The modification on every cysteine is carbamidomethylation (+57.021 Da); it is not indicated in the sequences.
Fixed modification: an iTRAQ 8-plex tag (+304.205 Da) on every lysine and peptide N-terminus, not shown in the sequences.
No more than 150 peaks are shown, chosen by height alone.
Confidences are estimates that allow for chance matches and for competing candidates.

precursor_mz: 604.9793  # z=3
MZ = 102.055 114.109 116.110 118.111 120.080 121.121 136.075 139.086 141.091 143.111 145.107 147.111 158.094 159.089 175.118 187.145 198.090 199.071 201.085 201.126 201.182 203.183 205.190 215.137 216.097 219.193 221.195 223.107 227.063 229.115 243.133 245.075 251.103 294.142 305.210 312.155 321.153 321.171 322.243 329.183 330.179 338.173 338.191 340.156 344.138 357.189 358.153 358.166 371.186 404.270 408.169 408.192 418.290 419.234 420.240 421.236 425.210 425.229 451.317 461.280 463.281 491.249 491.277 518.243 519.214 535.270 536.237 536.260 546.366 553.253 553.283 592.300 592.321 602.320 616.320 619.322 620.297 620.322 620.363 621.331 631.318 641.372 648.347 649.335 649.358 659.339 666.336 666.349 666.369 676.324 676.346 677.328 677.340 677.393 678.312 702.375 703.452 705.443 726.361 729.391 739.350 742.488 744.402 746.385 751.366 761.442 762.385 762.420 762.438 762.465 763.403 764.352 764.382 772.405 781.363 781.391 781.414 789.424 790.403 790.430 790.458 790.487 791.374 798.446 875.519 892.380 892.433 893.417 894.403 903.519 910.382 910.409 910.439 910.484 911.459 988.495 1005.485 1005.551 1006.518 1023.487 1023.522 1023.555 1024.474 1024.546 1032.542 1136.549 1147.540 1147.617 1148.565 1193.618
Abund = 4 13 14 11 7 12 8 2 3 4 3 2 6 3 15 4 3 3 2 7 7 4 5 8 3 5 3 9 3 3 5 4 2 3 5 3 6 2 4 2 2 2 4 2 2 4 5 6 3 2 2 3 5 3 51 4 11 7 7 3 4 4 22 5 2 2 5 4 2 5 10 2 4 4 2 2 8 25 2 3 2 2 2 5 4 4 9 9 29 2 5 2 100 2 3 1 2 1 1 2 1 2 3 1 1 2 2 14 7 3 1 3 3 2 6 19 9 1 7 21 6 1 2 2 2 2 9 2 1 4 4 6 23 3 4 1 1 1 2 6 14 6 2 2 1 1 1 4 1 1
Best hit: DAEGILEDLQSYR (high)
Modifications: only the fixed ones
Calculated mass: 1811.9208 Da
Error: -2.6 ppm
Matched intensity: 55%
Bond coverage: 11 of 12
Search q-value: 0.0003
Source protein: CYFIP related Rac1 interactor B (CYRIB, A0ABI7WMQ5)
Position in protein: 123-135
Organism: Felis catus
Order taken from the database: S11-Y12
Interpreted peaks: 175.118 is y(1); 425.210 is y(3); 553.283 is y(4); 666.349 is y(5); 781.391 is y(6); 910.439 is y(7); 1023.522 is y(8); 1193.618 is y(10); 420.240 is b(1); 491.277 is b(2); 620.322 is b(3); 677.340 is b(4); 790.430 is b(5); 903.519 is b(6); 1032.542 is b(7); 158.094 is y(1)-NH3; 321.153 is y(2)-NH3; 408.192 is y(3)-NH3; 535.270 is y(4)-H2O; 536.237 is y(4)-NH3; 648.347 is y(5)-H2O; 649.335 is y(5)-NH3; 764.352 is y(6)-NH3; 892.433 is y(7)-H2O; 893.417 is y(7)-NH3; 1005.485 is y(8)-H2O; 602.320 is b(3)-H2O; 659.339 is b(4)-H2O; 772.405 is b(5)-H2O; 463.281 is a(2); 592.321 is a(3); 875.519 is a(6); 198.090 is QS-H2O internal; 216.097 is QS internal; 223.107 is SY-CO internal; 243.133 is LE internal; 251.103 is SY internal; 329.183 is LQS internal; 102.055 is immonium E; 136.075 is immonium Y; 114.109 is tag reporter; 116.110 is tag reporter; 118.111 is tag reporter; 121.121 is tag reporter

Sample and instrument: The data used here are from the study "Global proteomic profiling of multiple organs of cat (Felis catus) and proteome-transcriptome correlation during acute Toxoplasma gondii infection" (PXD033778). The sample was taken from Felis catus. Recorded for this sample: time: 7 days post-infection. Digestion enzyme: trypsin. MS used: TripleTOF 5600.